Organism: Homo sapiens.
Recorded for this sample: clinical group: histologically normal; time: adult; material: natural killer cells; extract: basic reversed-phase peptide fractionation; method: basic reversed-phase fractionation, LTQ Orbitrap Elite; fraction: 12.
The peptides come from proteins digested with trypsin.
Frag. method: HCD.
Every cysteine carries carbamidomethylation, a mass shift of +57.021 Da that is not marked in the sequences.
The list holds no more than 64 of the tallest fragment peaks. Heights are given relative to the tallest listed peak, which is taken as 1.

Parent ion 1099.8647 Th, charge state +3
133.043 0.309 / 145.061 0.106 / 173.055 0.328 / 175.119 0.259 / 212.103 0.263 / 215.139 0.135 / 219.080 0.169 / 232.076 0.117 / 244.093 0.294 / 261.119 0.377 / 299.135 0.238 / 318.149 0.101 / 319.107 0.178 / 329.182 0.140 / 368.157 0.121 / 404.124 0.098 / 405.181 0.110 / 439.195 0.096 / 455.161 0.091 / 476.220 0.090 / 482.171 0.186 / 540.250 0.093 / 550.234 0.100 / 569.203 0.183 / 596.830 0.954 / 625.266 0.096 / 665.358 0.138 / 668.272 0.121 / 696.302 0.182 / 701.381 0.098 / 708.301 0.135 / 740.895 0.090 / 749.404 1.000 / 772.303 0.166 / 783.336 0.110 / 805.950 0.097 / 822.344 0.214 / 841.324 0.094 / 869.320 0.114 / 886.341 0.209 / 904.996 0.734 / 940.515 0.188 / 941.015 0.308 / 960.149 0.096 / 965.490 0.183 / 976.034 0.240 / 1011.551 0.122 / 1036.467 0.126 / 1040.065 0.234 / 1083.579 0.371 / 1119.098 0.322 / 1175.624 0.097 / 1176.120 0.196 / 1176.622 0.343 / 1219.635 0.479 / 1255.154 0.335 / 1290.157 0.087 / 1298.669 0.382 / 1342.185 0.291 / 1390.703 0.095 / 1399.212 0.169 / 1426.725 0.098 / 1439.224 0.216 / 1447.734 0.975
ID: (carb)-EACPNSSASNASGAAAPTLPAHPSTLTHPQRR, probability 0.99
PTMs: carbamylation on the N-terminus | Molecular formula: C135H217N47O48S | Precursor error: +0.5 ppm | Intensity explained: 73% | Cleavages seen: 21 of 31 | Measured neutral mass: 3296.572 Da | Residues whose order the peaks leave open: P17-T18, P20-A21, P23-R31
Assignments:
  133.04 imm C(cam)
  145.06 a1
  173.06 b1
  175.12 y1
  212.10 internal PN
  215.14 internal TL
  232.08 internal AC
  244.09 b2
  299.14 internal PNS
  404.12 b3
  596.83 y10(2+)
  665.36 y11(2+)
  740.90 y13-NH3(2+)
  749.40 y13(2+)
  805.95 y14(2+)
  905.00 y16(2+)
  940.52 y17(2+)
  941.02 y17(2+) isotope
  965.49 y29(3+)
  976.03 y18(2+)
  1011.55 y19(2+)
  1040.07 y20(2+)
  1083.58 y21(2+)
  1119.10 y22(2+)
  1175.62 y10-NH3
  1176.12 y23(2+)
  1176.62 y23(2+) isotope
  1219.64 y24(2+)
  1255.15 y25(2+)
  1290.16 y26-NH3(2+)
  1298.67 y26(2+)
  1342.19 y27(2+)
  1390.70 y28-NH3(2+)
  1399.21 y28(2+)
  1439.22 y29-NH3(2+)
  1447.73 y29(2+)